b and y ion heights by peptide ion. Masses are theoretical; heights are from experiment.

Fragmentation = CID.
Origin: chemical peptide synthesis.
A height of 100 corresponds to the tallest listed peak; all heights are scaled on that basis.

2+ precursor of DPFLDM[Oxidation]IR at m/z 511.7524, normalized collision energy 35
175.119 4 y1
213.087 6 b2
288.203 4 y2
332.178 1 y5++
360.155 43 b3
405.713 47 y6++
435.238 9 y3
454.239 29 y7++
473.239 37 b4
550.265 100 y4
588.266 6 b5
663.349 57 y5
735.302 4 b6
810.418 28 y6
848.386 6 b7

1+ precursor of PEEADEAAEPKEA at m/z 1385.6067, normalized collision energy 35
427.182 8 b4
444.245 10 y4
542.209 25 b5
573.288 5 y5
644.325 5 y6
671.252 6 b6
742.289 17 b7
813.326 16 b8
942.369 100 b9
959.432 12 y9
1039.422 2 b10
1167.516 8 b11
1296.559 52 b12

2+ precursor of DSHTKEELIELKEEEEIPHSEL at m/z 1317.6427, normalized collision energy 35
441.173 2 b4
485.235 4 y4
569.268 2 b5
582.288 52 y5
695.372 7 y6
698.310 1 b6
824.415 3 y7
827.353 5 b7
940.437 8 b8
953.457 4 y8
1027.002 2 b17++
1053.521 21 b9
1075.529 2 b18++
1082.500 6 y9
1097.560 2 y18++
1144.058 18 b19++
1148.084 2 y19++
1182.564 17 b10
1187.574 13 b20++
1211.543 12 y10
1216.613 10 y20++
1252.095 31 b21++
1260.129 100 y21++
1295.648 16 b11